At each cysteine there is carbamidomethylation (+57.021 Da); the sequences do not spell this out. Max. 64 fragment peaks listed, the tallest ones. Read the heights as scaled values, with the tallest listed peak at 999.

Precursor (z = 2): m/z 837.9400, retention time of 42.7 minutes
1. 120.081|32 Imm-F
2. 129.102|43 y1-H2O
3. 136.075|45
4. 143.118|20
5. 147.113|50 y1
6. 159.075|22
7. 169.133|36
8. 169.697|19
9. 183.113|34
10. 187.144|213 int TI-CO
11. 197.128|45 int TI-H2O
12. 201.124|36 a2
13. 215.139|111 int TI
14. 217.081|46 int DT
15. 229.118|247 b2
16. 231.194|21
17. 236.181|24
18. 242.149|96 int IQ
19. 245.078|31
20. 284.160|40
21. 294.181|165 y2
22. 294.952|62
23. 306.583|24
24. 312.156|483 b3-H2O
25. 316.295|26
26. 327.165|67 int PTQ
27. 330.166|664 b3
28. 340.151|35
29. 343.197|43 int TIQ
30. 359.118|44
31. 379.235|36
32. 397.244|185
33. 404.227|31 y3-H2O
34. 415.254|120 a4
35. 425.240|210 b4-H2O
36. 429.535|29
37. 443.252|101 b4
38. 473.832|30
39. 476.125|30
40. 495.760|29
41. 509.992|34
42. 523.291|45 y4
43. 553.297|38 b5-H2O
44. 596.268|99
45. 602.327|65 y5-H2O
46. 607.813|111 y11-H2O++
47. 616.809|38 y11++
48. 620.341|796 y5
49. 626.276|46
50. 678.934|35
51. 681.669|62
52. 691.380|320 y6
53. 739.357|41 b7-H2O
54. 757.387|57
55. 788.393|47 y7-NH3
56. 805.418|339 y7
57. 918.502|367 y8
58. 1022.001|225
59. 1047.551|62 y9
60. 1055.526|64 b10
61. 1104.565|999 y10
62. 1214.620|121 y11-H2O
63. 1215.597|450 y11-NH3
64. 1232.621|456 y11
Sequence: LDTIQGELNAPTQFK [firm, 99%]
Chemical formula: C74H119N19O25
Mass error: +1.8 ppm
Protein match: Nucleoporin p54 (NUP54, Q7Z3B4)
Position in protein: 414-428
Taxon: Homo sapiens
Order not shown by the fragments: L1-D2, T12-Q13

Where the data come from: This one is from Homo sapiens. The technique used to fragment the peptides was HCD.